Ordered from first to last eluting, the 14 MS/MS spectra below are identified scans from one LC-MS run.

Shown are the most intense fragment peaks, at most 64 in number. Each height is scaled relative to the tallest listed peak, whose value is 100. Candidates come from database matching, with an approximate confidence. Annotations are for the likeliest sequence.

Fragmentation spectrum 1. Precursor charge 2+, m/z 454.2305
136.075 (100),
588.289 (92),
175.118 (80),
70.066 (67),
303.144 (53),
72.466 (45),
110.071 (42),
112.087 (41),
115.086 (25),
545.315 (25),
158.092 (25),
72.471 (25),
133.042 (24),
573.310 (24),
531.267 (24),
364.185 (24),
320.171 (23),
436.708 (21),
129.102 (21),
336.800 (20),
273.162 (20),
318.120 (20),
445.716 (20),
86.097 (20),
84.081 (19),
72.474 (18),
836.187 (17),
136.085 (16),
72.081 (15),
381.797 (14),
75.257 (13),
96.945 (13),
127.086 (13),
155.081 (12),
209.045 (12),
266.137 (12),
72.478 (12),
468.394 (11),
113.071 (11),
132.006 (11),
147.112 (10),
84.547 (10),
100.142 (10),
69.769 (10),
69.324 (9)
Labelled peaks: 70.07 -> imm(P); 72.08 -> imm(V); 112.09 -> imm(R-NH3); 127.09 -> int GP-CO; 133.04 -> imm(C(cam)); 136.08 -> imm(Y); 155.08 -> int GP; 158.09 -> y1-NH3; 175.12 -> y1; 266.14 -> y4++; 303.14 -> b2-NH3; 318.12 -> y2-NH3; 320.17 -> b2; 364.19 -> y6-NH3++; 445.72 -> precursor-NH3++; 531.27 -> y4; 545.32 -> a5; 573.31 -> b5; 588.29 -> y5
Best hit: YRGPVC(+57.02)R
Reliability: probable, 95%
Order taken from the database: Y1-R2, P4-V5

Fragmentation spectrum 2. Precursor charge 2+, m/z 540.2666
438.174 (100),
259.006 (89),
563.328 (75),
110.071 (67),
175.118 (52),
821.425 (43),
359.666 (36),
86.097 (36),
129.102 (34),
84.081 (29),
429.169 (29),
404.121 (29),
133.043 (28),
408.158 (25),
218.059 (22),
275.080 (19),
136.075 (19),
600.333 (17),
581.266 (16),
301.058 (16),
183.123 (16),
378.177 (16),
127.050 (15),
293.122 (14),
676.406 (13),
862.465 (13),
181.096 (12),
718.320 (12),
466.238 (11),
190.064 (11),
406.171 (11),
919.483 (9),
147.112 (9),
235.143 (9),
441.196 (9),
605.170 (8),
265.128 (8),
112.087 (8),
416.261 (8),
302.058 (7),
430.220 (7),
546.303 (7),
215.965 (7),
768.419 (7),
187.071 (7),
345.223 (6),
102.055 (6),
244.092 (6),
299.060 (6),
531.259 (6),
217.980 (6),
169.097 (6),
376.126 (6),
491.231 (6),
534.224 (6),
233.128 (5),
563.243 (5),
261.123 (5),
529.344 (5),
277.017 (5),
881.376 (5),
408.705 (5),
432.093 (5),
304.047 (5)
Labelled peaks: 84.08 -> imm(K-NH3); 86.10 -> imm(L/I); 102.06 -> imm(E); 112.09 -> imm(R-NH3); 133.04 -> a1; 136.08 -> imm(Y); 175.12 -> y1; 190.06 -> a2; 218.06 -> b2; 244.09 -> int GGE; 275.08 -> b3; 376.13 -> a4; 404.12 -> b4; 531.26 -> precursor-H2O++; 546.30 -> y4-NH3; 563.33 -> y4; 676.41 -> y5; 862.47 -> y7; 919.48 -> y8
Best hit: C(+57.02)GGEIPYKR
Reliability: secure, 99%
Order taken from the database: P6-K8

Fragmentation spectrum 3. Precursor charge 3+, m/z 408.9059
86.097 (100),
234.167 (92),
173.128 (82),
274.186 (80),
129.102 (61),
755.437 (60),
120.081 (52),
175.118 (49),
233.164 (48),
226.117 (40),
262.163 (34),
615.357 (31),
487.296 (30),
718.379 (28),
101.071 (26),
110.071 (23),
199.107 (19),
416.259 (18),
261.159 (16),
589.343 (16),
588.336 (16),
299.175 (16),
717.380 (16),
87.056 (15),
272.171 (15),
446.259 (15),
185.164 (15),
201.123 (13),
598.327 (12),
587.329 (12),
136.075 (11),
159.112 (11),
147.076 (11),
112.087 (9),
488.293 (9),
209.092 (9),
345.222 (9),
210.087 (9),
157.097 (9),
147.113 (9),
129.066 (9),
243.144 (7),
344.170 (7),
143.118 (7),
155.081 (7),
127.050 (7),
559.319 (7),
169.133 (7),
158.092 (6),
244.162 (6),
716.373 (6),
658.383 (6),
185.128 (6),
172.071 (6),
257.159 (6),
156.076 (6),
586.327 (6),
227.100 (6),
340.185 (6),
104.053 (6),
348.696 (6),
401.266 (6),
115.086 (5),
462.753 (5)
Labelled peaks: 87.06 -> imm(N); 112.09 -> imm(R-NH3); 129.10 -> a2; 157.10 -> b2; 158.09 -> y1-NH3; 175.12 -> y1; 257.16 -> y2-NH3; 274.19 -> y2; 559.32 -> y5; 658.38 -> y6; 755.44 -> y7
Best hit: VGANKPVAVDVR
Reliability: secure, 99%
Order taken from the database: V1-G2, A3-K5, A8-D10
Probably mixed in: SLQAAGLR, charge 2, m/z 408.24; its peaks: 201.12 -> b2; 345.22 -> y3; 416.26 -> y4; 487.30 -> y5; 615.36 -> y6

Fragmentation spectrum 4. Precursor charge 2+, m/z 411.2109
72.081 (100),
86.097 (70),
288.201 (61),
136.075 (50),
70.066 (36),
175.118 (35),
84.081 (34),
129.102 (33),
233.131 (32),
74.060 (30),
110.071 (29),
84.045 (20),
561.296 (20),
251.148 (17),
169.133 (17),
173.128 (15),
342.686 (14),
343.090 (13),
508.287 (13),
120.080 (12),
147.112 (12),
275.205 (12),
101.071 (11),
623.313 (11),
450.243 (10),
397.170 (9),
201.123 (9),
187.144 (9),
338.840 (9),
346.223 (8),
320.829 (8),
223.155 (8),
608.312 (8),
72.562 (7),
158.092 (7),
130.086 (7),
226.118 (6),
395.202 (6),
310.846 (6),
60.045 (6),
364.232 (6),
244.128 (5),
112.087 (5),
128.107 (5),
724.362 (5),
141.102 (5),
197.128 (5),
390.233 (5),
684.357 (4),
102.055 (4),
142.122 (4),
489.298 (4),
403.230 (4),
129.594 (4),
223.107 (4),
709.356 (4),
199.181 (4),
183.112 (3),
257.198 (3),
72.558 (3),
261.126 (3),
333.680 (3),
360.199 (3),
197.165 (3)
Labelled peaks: 74.06 -> imm(T); 86.10 -> imm(L/I); 112.09 -> imm(R-NH3); 158.09 -> y1-NH3; 175.12 -> y1; 197.13 -> b2-CH4SO; 233.13 -> a2; 244.13 -> y4-NH3++; 261.13 -> b2; 288.20 -> y2; 403.23 -> y3; 561.30 -> y5
Best hit: M(+15.99)LGTDIR
Reliability: secure, 98%
Order taken from the database: M1-L2, G3-T4

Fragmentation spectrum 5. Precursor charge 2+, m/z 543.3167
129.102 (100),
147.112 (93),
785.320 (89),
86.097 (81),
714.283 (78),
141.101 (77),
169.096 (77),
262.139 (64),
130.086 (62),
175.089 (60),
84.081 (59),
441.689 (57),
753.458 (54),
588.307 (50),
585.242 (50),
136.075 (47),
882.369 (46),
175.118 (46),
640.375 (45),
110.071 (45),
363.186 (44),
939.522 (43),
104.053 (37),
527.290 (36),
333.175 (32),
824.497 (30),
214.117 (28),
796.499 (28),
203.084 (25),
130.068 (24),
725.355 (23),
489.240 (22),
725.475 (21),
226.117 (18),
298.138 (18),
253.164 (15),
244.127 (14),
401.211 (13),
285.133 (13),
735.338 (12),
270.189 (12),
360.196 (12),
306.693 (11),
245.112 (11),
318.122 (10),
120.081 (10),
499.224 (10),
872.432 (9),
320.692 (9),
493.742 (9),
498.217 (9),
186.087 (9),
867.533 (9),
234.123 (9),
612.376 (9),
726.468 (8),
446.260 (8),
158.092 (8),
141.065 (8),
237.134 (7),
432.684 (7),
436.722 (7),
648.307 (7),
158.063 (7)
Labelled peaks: 84.08 -> imm(K-NH3); 86.10 -> imm(L/I); 129.10 -> y1-H2O; 130.09 -> y1-NH3; 147.11 -> y1; 244.13 -> y2-H2O; 245.11 -> y2-NH3; 253.16 -> b2-NH3; 262.14 -> y2; 270.19 -> b2; 320.69 -> b5++; 333.18 -> y3; 446.26 -> y4; 527.29 -> b4; 612.38 -> a5; 640.38 -> b5; 753.46 -> b6; 796.50 -> a7; 824.50 -> b7; 939.52 -> b8
Best hit: LRQELLADK
Reliability: secure, 99%
Order taken from the database: L1-R2, Q3-E4
Probably mixed in: MAPAESYC(+57.02)R, charge 2, m/z 542.73; its peaks: 175.12 -> y1; 203.08 -> b2; 585.24 -> y4; 714.28 -> y5; 785.32 -> y6; 882.37 -> y7

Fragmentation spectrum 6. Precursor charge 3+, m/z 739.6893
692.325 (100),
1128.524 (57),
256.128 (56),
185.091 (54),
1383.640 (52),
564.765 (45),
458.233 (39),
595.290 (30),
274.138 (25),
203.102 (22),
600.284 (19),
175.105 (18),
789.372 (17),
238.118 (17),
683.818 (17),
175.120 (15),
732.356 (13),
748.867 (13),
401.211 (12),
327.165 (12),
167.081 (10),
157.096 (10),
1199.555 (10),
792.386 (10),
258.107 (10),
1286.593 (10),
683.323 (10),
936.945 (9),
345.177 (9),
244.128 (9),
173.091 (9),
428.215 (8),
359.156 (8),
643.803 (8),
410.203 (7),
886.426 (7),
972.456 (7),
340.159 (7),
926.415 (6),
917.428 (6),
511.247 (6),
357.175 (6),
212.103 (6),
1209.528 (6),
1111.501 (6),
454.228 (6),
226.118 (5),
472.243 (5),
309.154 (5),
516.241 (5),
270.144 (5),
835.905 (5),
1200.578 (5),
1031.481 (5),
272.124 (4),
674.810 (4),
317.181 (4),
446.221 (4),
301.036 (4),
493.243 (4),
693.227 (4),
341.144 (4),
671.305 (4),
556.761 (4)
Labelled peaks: 173.09 -> int TA; 175.11 -> a2; 175.12 -> y1; 185.09 -> b2-H2O; 203.10 -> b2; 212.10 -> int PN; 226.12 -> int TAA-H2O; 244.13 -> int TAA; 256.13 -> b3-H2O; 274.14 -> b3; 317.18 -> a4; 327.17 -> b4-H2O; 340.16 -> int PNQ; 345.18 -> b4; 401.21 -> y3; 428.22 -> b5-H2O; 446.22 -> b5; 458.23 -> y4; 516.24 -> y9++; 564.77 -> y10++; 595.29 -> y5; 600.28 -> y11++; 643.80 -> y12++; 683.32 -> y13-H2O++; 683.82 -> y13-NH3++; 692.33 -> y13++; 732.36 -> y6; 748.87 -> y14++; 789.37 -> y7; 792.39 -> y15++; 835.91 -> y16++; 886.43 -> y17++; 917.43 -> y8; 936.95 -> y18++; 972.46 -> y19++; 1031.48 -> y9; 1111.50 -> y10-NH3; 1128.52 -> y10; 1199.56 -> y11; 1286.59 -> y12; 1383.64 -> y13
Best hit: TTAATTSSLPSAPNQGHHGPER
Reliability: secure, 99%
Order taken from the database: P20-E21

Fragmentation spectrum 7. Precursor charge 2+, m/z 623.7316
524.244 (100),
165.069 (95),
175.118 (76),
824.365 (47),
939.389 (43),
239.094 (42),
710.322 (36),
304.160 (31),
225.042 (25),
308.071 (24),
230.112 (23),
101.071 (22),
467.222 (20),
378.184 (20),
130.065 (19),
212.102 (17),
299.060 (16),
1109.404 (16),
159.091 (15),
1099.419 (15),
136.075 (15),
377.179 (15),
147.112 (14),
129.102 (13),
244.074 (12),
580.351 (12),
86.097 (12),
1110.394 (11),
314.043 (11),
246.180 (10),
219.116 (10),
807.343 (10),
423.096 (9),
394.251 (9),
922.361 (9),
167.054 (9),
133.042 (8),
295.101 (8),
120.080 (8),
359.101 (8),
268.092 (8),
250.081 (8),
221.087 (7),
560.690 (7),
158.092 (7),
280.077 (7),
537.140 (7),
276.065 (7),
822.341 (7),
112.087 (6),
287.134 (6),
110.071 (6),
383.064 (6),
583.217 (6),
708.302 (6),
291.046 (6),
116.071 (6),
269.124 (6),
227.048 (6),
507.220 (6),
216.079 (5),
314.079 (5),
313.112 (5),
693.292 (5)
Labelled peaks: 112.09 -> imm(R-NH3); 133.04 -> imm(C(cam)); 136.08 -> imm(Y); 158.09 -> y1-NH3; 159.09 -> imm(W); 175.12 -> y1; 244.07 -> b2-CH4SO; 276.07 -> int C(+57.02)D; 280.08 -> a2; 287.13 -> y2-NH3; 304.16 -> y2; 308.07 -> b2; 359.10 -> b3-CH4SO; 423.10 -> b3; 467.22 -> y3; 507.22 -> y4-NH3; 524.24 -> y4; 537.14 -> b4; 693.29 -> y5-NH3; 710.32 -> y5; 807.34 -> y6-NH3; 824.37 -> y6; 922.36 -> y7-NH3; 939.39 -> y7; 1099.42 -> y8
Best hit: M(+15.99)C(+57.02)DNWGYER
Reliability: secure, 99%
Order taken from the database: none

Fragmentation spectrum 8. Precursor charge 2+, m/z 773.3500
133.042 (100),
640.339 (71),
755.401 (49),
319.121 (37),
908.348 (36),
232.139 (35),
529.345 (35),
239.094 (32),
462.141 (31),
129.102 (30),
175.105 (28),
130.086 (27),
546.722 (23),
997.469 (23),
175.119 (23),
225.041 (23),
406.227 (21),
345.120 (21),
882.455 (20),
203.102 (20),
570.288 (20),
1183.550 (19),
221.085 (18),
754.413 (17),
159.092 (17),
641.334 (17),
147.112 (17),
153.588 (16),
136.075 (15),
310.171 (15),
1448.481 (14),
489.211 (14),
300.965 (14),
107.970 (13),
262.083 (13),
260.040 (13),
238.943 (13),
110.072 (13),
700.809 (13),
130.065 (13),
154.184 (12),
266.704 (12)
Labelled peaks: 110.07 -> imm(H); 129.10 -> y1-H2O; 130.09 -> y1-NH3; 133.04 -> imm(C(cam)); 147.11 -> y1; 159.09 -> imm(W); 175.11 -> a2; 203.10 -> b2; 345.12 -> b3-H2O; 406.23 -> y4; 462.14 -> int C(+57.02)WD; 640.34 -> y6; 882.46 -> y8
Best hit: TTC(+57.02)WDLEPHTSAK
Reliability: probable, 90%
Order taken from the database: C3-D5, L6-E7, P8-H9, T10-A12

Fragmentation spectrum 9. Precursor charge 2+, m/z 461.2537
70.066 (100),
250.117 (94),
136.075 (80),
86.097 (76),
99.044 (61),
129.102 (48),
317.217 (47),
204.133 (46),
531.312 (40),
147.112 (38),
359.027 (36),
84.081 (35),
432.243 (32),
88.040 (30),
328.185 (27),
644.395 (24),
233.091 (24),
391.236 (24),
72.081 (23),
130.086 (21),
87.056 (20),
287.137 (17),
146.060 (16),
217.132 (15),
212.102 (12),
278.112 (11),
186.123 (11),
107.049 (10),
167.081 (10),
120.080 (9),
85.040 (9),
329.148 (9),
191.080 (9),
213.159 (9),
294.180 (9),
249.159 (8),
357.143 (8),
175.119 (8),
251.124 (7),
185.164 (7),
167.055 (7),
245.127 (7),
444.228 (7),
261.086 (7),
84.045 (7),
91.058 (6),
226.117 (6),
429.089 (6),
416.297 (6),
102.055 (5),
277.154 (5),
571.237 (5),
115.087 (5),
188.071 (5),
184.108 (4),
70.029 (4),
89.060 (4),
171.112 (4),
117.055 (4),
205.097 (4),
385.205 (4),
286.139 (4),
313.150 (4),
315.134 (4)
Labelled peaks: 72.08 -> imm(V); 84.08 -> imm(K-NH3); 86.10 -> imm(L/I); 87.06 -> a1; 88.04 -> imm(D); 129.10 -> y1-H2O; 130.09 -> y1-NH3; 136.08 -> imm(Y); 147.11 -> y1; 171.11 -> int LG; 185.16 -> int LV-CO; 186.12 -> y2-H2O; 204.13 -> y2; 213.16 -> int LV; 249.16 -> int YL-CO; 250.12 -> a2; 261.09 -> b2-NH3; 277.15 -> int YL; 278.11 -> b2; 286.14 -> int DLG; 317.22 -> y3; 328.19 -> int LVD; 385.21 -> int VDLG; 432.24 -> y4; 531.31 -> y5; 644.40 -> y6
Best hit: NYLVDLGK
Reliability: secure, 99%
Order taken from the database: N1-Y2

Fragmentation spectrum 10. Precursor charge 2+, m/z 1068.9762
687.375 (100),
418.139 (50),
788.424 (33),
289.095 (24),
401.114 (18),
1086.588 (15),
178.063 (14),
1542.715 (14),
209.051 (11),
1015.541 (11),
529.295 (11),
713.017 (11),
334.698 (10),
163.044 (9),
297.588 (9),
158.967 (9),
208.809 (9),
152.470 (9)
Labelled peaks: 289.10 -> b2; 401.11 -> b3-NH3; 418.14 -> b3; 687.38 -> y6; 788.42 -> y7; 1015.54 -> y9; 1086.59 -> y10
Best hit: C(+57.02)QELEEM(+15.99)DANLTPSSLQR
Reliability: probable, 90%
Order taken from the database: C1-Q2, L4-D8, N10-L11, P13-R18

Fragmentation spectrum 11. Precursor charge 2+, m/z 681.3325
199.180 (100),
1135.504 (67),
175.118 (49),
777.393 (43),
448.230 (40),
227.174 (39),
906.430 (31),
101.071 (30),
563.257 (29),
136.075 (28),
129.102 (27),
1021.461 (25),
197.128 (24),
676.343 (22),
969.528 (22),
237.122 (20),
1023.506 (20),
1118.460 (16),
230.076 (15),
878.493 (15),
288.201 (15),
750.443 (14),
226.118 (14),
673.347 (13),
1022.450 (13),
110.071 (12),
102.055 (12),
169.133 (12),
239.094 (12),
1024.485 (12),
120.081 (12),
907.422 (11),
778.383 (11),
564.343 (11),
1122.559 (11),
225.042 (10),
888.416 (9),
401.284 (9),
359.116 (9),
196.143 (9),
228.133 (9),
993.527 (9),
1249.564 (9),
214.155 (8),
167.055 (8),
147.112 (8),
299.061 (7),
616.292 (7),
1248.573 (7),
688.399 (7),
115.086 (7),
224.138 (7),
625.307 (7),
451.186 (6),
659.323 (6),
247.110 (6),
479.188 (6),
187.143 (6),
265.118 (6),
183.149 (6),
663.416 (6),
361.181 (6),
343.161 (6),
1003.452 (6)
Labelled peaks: 102.06 -> imm(E); 175.12 -> y1; 199.18 -> a2; 227.17 -> b2; 228.13 -> int LN; 230.08 -> int ND; 288.20 -> y2; 343.16 -> int LND; 359.12 -> int NDE; 448.23 -> y3; 563.26 -> y4; 616.29 -> y10-NH3++; 659.32 -> y5-NH3; 676.34 -> y5; 777.39 -> y6; 888.42 -> y7-H2O; 906.43 -> y7; 1003.45 -> y8-H2O; 1021.46 -> y8; 1118.46 -> y9-NH3; 1135.50 -> y9; 1248.57 -> y10
Best hit: ILNDETLDC(+57.02)LR
Reliability: probable, 90%
Order taken from the database: none

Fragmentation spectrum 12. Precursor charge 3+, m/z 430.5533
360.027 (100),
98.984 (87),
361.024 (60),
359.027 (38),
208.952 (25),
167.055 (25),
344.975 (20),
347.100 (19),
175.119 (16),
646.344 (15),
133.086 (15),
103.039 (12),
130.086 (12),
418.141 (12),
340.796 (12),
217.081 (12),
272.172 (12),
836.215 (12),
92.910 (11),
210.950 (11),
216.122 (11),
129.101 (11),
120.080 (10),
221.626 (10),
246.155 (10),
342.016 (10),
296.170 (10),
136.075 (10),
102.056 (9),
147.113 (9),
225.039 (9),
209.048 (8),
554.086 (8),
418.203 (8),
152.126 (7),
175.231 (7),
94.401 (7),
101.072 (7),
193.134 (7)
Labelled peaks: 102.06 -> imm(E); 175.12 -> y1; 246.16 -> y2; 347.10 -> b3; 418.14 -> b4; 646.34 -> y6
Best hit: AC(+57.02)DALISEALAR
Reliability: probable, 90%
Order taken from the database: A1-D3, S7-L10

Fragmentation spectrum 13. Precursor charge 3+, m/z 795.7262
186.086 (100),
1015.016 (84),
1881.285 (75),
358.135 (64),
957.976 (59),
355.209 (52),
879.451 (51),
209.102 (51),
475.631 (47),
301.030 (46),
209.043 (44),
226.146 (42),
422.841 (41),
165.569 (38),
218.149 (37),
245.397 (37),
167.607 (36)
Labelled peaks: 186.09 -> b2; 218.15 -> y2; 355.21 -> y3; 358.14 -> b4; 957.98 -> y16++
Best hit: NAGDIEEEYLRPNLSESLHAK
Reliability: probable, 90%
Order taken from the database: N1-A2, G3-D4, E6-L18, A20-K21

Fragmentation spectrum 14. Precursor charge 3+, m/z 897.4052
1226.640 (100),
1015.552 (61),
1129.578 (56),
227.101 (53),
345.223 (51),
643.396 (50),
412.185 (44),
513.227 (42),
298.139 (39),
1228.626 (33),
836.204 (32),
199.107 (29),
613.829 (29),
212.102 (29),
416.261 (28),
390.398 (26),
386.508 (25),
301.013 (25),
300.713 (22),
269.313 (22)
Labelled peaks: 199.11 -> int TP; 212.10 -> int NP; 227.10 -> int PE; 298.14 -> int PEA; 345.22 -> y3; 412.19 -> int PEAN; 416.26 -> y4; 613.83 -> y12++; 643.40 -> y6; 1015.55 -> y10; 1129.58 -> y11; 1226.64 -> y12
Best hit: YC(+57.02)DQDGNVTPEANPNGSLDNIAGIR
Reliability: probable, 90%
Order taken from the database: Y1-N13, G16-D19, N20-I21, G23-R25

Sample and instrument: Organism: Nitrospira moscoviensis. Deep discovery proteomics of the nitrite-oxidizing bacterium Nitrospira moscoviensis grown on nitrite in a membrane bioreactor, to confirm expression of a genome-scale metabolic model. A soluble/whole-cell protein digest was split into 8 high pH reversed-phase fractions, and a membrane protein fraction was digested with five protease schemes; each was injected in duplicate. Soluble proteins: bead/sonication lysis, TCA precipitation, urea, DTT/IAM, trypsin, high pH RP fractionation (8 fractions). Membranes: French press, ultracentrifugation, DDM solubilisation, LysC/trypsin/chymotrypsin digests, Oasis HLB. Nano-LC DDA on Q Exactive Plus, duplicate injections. Sample details: run type: fraction series; strain: M-1; genome: NZ_CP011801.1; material: cells; medium: NOB mineral salts medium with nitrite; setting: membrane bioreactor, steady state; extract: soluble protein fraction, high pH reversed-phase fractionated; fraction: high pH fraction 3. enzyme=trypsin.